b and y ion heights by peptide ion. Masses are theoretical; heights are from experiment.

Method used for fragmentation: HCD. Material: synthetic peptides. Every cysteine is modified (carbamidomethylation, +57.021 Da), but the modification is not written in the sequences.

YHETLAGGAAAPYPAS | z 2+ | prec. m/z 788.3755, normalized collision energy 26
[106.05, 2] y(1)
[177.09, 10] y(2)
[274.14, 999] y(3)
[301.13, 18] b(2)
[430.17, 14] b(3)
[437.20, 46] y(4)
[450.71, 15] b(9)++
[486.23, 44] b(10)++
[521.75, 37] b(11)++
[531.22, 15] b(4)
[534.26, 270] y(5)
[570.28, 48] b(12)++
[605.29, 71] y(6)
[644.30, 38] b(5)
[651.81, 22] b(13)++
[676.33, 10] y(7)
[700.34, 31] b(14)++
[715.34, 62] b(6)
[735.85, 15] b(15)++
[747.37, 4] y(8)
[772.36, 26] b(7)
[829.38, 29] b(8)
[861.41, 10] y(10)
[900.42, 91] b(9)
[932.45, 5] y(11)
[971.46, 167] b(10)
[1042.50, 467] b(11)
[1045.53, 3] y(12)
[1139.55, 22] b(12)
[1275.62, 16] y(14)
[1302.61, 298] b(13)

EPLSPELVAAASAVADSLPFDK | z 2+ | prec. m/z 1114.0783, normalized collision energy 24
[147.11, 75] y(1)
[340.19, 223] b(3)
[409.21, 96] y(3)
[506.26, 999] y(4)
[524.27, 133] b(5)
[619.34, 217] y(5)
[706.38, 109] y(6)
[821.40, 255] y(7)
[865.47, 443] b(8)
[892.44, 432] y(8)
[936.50, 321] b(9)
[991.51, 268] y(9)
[1007.54, 260] b(10)
[1062.55, 275] y(10)
[1078.58, 207] b(11)
[1149.58, 479] y(11)
[1220.62, 412] y(12)
[1291.65, 633] y(13)
[1362.69, 853] y(14)
[1461.76, 235] y(15)
[1703.89, 128] y(17)

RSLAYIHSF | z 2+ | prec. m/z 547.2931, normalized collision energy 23
[166.09, 43] y(1)
[244.14, 2] b(2)
[253.12, 151] y(2)
[352.71, 7] b(6)++
[357.22, 6] b(3)
[390.18, 192] y(3)
[421.24, 999] b(7)++
[428.26, 16] b(4)
[464.75, 866] b(8)++
[503.26, 35] y(4)
[591.32, 67] b(5)
[666.32, 10] y(5)
[704.41, 316] b(6)
[841.47, 98] b(7)

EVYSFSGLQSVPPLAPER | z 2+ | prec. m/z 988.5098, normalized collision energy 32
[175.12, 123] y(1)
[229.12, 82] b(2)
[401.21, 186] y(3)
[472.25, 96] y(4)
[682.39, 77] y(6)
[779.44, 999] y(7)
[878.51, 67] y(8)
[883.42, 39] b(8)
[965.54, 179] y(9)
[1093.60, 160] y(10)
[1263.71, 108] y(12)
[1350.74, 178] y(13)
[1497.81, 50] y(14)

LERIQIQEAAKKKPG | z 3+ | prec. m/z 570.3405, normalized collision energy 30
[173.09, 999] y(2)
[243.13, 56] b(2)
[279.19, 47] y(5)++
[301.19, 156] y(3)
[314.71, 107] y(6)++
[320.69, 183] b(5)++
[350.23, 261] y(7)++
[377.23, 110] b(6)++
[429.28, 125] y(4)
[441.26, 148] b(7)++
[478.78, 75] y(9)++
[505.79, 193] b(8)++
[541.30, 50] b(9)++
[557.38, 125] y(5)
[628.41, 249] y(6)
[640.38, 431] b(5)
[655.89, 51] y(12)++
[699.45, 207] y(7)
[704.92, 355] b(12)++
[753.46, 320] b(6)
[768.96, 599] b(13)++
[828.49, 313] y(8)
[881.52, 90] b(7)
[956.55, 75] y(9)
[1010.56, 175] b(8)
[1152.64, 156] b(10)
[1280.73, 67] b(11)

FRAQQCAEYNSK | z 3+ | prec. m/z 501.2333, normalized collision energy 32
[147.11, 519] y(1)
[234.14, 282] y(2)
[252.14, 199] b(4)++
[256.13, 107] y(4)++
[304.18, 218] b(2)
[316.17, 621] b(5)++
[348.19, 315] y(3)
[375.21, 157] b(3)
[396.18, 170] b(6)++
[503.27, 835] b(4)
[511.25, 707] y(4)
[631.33, 622] b(5)
[640.29, 999] y(5)
[711.33, 986] y(6)
[791.36, 192] b(6)
[871.36, 363] y(7)